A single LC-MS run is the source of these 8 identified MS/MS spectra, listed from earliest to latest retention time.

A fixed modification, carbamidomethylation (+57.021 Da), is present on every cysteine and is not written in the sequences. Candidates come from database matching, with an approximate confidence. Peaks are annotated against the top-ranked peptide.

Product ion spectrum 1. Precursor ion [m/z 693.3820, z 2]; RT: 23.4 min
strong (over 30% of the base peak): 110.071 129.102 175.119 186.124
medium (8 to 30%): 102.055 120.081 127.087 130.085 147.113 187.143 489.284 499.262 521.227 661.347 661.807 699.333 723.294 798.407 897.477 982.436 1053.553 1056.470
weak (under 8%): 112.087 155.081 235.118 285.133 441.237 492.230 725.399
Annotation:
147.11 y1 +K
661.35 y6
798.41 y7 +H
897.48 y8 +V
1053.55 y10 +GV
186.12 b2 +GK
489.28 b5 +FGV
725.40 b7 +VH
129.10 y1-H2O
130.09 y1-NH3
102.06 E immonium
110.07 H immonium
120.08 F immonium
Match: GKFGVVHGSIQEK
How sure: secure

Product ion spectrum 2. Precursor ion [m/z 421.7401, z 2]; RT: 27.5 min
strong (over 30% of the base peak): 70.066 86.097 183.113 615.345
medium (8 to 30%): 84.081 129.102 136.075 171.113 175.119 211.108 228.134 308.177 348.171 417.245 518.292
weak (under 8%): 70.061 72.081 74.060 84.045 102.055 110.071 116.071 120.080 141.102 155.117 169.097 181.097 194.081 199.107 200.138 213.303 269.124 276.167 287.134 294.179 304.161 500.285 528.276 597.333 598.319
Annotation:
175.12 y1 +R
304.16 y2 +E
417.25 y3 +I
518.29 y4 +T
615.35 y5 +P
308.18 y5^2
228.13 b2 +LN
287.13 y2-NH3
500.29 y4-H2O
597.33 y5-H2O
598.32 y5-NH3
211.11 b2-NH3
200.14 a2
171.11 internal PT-CO
181.10 internal PT-H2O
199.11 internal PT
70.07 P immonium
74.06 T immonium
84.05 E-H2O immonium
86.10 L/I immonium
102.06 E immonium
Match: LNPTIER
How sure: secure

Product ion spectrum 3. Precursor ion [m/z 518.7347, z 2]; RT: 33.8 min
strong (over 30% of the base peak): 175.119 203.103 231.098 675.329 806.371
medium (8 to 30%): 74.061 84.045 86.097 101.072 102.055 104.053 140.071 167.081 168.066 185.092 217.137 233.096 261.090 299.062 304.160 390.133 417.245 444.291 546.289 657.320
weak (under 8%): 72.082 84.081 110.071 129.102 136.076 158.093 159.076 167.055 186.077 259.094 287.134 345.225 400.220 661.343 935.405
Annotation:
175.12 y1 +R
304.16 y2 +E
417.25 y3 +L
546.29 y4 +E
675.33 y5 +E
806.37 y6 +M
935.41 y7 +E
231.10 b2 +TE
158.09 y1-NH3
287.13 y2-NH3
400.22 y3-NH3
657.32 y5-H2O
74.06 a1
203.10 a2
233.10 internal EM-CO
259.09 internal EE
261.09 internal EM
390.13 internal EME
84.05 E-H2O immonium
86.10 L/I immonium
102.06 E immonium
104.05 M immonium
Match: TEMEELER
How sure: secure

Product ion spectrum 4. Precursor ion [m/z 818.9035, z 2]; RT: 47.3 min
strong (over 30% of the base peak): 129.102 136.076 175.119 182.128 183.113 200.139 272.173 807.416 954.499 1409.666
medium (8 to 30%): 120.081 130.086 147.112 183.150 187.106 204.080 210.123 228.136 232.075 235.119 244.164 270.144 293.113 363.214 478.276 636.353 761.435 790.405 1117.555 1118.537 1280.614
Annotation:
175.12 y1 +R
272.17 y2 +P
636.35 y5 +HNL
807.42 y7 +GN
954.50 y8 +F
1117.56 y9 +Y
1280.61 y10 +Y
1409.67 y11 +E
228.14 b2 +QV
790.41 y7-NH3
210.12 b2-H2O
200.14 a2
293.11 internal EY
120.08 F immonium
136.08 Y immonium
Match: QVEYYFGNHNLPR
How sure: probable

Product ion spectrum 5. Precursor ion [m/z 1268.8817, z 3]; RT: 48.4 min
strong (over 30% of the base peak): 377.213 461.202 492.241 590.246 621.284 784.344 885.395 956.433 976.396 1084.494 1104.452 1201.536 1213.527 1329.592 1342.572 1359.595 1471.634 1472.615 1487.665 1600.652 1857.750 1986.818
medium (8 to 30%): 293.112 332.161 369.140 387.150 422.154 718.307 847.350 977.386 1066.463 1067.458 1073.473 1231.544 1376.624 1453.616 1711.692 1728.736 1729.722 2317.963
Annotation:
377.21 y3 +TTR
492.24 y4 +D
621.28 y5 +E
784.34 y6 +Y
885.40 y7 +T
956.43 y8 +A
1084.49 y9 +Q
1213.53 y10 +E
1342.57 y11 +E
1471.63 y12 +E
1600.65 y13 +E
1728.74 y14 +Q
1857.75 y15 +E
1986.82 y16 +E
2317.96 y19 +PAY
1231.54 b11
1359.60 b12 +Q
1487.67 b13 +Q
1066.46 y9-H2O
1067.46 y9-NH3
1453.62 y12-H2O
1711.69 y14-NH3
1472.62 y24-NH3^2
293.11 internal YE
332.16 internal PAY
369.14 internal EEQ-H2O
387.15 internal EEQ
422.15 internal YEE
461.20 internal PAYE
590.25 internal PAYEE
718.31 internal PAYEEQ
Match: SAPKPAYEEEEQQPAYEEQEEEEQATYEDTTR
How sure: secure

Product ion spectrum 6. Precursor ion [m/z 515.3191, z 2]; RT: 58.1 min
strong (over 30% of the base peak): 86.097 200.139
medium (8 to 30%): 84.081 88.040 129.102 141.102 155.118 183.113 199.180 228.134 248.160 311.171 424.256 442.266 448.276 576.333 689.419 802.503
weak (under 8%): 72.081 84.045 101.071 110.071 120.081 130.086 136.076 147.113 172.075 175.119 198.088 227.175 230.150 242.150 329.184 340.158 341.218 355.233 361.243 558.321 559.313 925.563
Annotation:
147.11 y1 +K
248.16 y2 +T
361.24 y3 +I
448.28 y4 +S
576.33 y5 +Q
689.42 y6 +L
802.50 y7 +L
228.13 b2 +NI
341.22 b3 +L
129.10 y1-H2O
130.09 y1-NH3
230.15 y2-H2O
558.32 y5-H2O
559.31 y5-NH3
200.14 a2
199.18 internal IL-CO
227.18 internal IL
242.15 internal LQ
311.17 internal LQS-H2O
329.18 internal LQS
355.23 internal LLQ
442.27 internal LLQS
84.05 Q-NH3 immonium
84.08 K-NH3 immonium
86.10 L/I immonium
101.07 Q immonium
Match: NILLQSITK
How sure: secure

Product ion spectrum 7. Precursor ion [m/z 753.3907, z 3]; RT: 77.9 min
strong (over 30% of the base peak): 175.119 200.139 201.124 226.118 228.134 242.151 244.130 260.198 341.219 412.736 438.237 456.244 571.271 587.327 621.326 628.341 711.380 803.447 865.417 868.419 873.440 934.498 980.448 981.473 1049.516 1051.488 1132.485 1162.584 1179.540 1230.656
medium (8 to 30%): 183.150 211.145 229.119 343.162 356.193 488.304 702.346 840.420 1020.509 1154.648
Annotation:
175.12 y1 +R
587.33 y5
865.42 y7 +YD
980.45 y8 +D
1051.49 y9 +A
1179.54 y10 +Q
356.19 b3 +QNL
711.38 b6 +QVQ
341.22 internal LQV
343.16 internal DNL
Match: QNLQVQLAALQADYDNLNAR
How sure: probable

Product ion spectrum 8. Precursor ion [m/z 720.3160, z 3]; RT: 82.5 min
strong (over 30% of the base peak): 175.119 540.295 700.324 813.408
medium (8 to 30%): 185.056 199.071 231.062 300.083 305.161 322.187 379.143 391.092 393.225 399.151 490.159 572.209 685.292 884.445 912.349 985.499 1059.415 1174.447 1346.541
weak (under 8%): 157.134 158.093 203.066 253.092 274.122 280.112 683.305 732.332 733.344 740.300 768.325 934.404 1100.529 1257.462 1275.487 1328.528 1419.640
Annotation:
175.12 y1 +R
322.19 y2 +F
393.23 y3 +A
540.30 y4 +F
700.32 y5 +C
813.41 y6 +L
884.45 y7 +A
985.50 y8 +T
1100.53 y9 +D
1419.64 y12 +DGF
231.06 b2 +DD
391.09 b3 +C
490.16 b4 +V
740.30 b6 +IH
912.35 b8 +DG
1059.42 b9 +F
1174.45 b10 +D
1275.49 b11 +T
1346.54 b12 +A
158.09 y1-NH3
305.16 y2-NH3
683.31 y5-NH3
1328.53 b12-H2O
203.07 a2
253.09 internal HD
274.12 internal LC
379.14 internal CFA
Match: DDCVIHDGFDTALCFAFR
How sure: secure

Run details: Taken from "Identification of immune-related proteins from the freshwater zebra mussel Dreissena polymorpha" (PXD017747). Species: Dreissena polymorpha. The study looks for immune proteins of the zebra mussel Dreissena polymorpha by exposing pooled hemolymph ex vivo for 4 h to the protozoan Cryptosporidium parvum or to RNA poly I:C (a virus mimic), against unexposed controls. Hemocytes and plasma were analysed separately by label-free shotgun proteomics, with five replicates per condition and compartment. Peptides were generated by digestion with trypsin. Which instrument? Q Exactive HF.